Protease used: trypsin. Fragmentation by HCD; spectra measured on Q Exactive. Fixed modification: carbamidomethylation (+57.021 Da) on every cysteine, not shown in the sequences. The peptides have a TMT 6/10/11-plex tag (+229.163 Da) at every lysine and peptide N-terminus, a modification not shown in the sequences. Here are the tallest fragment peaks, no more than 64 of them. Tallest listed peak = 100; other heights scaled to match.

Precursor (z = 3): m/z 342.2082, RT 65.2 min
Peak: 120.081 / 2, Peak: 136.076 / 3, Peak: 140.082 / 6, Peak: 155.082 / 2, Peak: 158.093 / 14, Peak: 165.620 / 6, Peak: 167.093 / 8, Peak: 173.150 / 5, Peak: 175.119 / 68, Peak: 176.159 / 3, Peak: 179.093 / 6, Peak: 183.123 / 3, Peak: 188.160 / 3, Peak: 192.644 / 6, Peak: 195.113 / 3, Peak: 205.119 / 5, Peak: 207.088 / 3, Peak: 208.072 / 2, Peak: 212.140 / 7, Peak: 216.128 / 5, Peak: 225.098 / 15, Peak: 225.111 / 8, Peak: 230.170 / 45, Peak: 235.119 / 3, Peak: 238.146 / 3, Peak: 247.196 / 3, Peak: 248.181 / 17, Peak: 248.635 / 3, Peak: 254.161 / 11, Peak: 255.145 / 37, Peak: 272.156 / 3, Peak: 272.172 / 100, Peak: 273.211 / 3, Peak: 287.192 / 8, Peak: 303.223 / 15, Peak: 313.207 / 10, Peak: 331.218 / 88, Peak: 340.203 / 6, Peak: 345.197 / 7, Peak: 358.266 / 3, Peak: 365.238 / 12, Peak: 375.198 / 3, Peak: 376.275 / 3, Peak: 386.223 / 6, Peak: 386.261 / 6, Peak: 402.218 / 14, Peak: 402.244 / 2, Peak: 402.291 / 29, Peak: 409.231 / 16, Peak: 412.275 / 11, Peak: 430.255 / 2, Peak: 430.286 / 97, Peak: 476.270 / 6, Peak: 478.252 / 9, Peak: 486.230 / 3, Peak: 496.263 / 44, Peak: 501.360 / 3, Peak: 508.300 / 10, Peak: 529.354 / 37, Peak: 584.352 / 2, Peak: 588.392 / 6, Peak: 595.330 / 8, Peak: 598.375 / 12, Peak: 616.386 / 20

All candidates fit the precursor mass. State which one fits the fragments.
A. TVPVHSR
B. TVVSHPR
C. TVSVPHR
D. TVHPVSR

B fits best. Matching the b and y ions to the spectrum gives 4 for A, 11 for B, 8 for C and 4 for D.

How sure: 0.99
Fragment ions: 175.119 -> y(1), 272.172 -> y(2), 409.231 -> y(3), 205.119 -> y(3)++, 496.263 -> y(4), 248.635 -> y(4)++, 595.330 -> y(5), 331.218 -> b(1), 430.286 -> b(2), 529.354 -> b(3), 616.386 -> b(4), 158.093 -> y(1)-NH3, 254.161 -> y(2)-H2O, 255.145 -> y(2)-NH3, 478.252 -> y(4)-H2O, 412.275 -> b(2)-H2O, 598.375 -> b(4)-H2O, 303.223 -> a(1), 402.291 -> a(2), 501.360 -> a(3), 588.392 -> a(4), 207.088 -> int. SH-H2O, 225.098 -> int. SH, 235.119 -> int. HP, 230.170 -> intact tag